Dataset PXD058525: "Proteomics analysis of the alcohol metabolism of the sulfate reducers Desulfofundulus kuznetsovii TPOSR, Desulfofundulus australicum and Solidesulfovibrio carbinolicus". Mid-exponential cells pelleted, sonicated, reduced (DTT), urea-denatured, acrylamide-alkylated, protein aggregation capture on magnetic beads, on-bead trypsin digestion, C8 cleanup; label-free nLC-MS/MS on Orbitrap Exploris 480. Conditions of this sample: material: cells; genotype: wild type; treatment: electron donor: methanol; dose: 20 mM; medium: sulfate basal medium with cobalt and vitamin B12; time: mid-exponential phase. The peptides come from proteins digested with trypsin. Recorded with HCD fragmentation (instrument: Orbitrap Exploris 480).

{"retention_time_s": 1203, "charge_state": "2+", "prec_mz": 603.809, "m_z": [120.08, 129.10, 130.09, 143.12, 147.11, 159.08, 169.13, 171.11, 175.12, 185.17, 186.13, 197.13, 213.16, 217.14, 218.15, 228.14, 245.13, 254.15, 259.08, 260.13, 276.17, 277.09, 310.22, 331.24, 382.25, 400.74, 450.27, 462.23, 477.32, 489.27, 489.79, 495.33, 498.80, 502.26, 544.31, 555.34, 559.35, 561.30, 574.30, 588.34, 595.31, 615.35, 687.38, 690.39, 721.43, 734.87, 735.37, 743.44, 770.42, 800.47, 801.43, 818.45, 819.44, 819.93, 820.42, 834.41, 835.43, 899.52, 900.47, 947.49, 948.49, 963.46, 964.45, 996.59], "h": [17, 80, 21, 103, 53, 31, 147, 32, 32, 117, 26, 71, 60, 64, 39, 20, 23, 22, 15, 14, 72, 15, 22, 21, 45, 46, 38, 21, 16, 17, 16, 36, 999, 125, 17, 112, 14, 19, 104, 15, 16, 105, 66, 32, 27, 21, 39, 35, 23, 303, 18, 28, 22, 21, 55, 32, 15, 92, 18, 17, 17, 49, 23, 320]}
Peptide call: TGTEQMEVLAK
Certainty: very likely
Close rivals: n/a
Molecular formula: C50H87N13O19S
Explained intensity: 9%
From protein: Deoxyhypusine synthase (C3Y92_09330, A0A4P6HJM4)
Residues the ladder does not order: T1-G2, E7-V8
Fragment annotation: 129.10 (y1-H2O) | 130.09 (y1-NH3) | 147.11 (y1) | 159.08 (b2) | 218.15 (y2) | 260.13 (b3) | 331.24 (y3) | 559.35 (y5) | 690.39 (y6) | 801.43 (y7-NH3) | 818.45 (y7) | 947.49 (y8) | 948.49 (y8 iso1)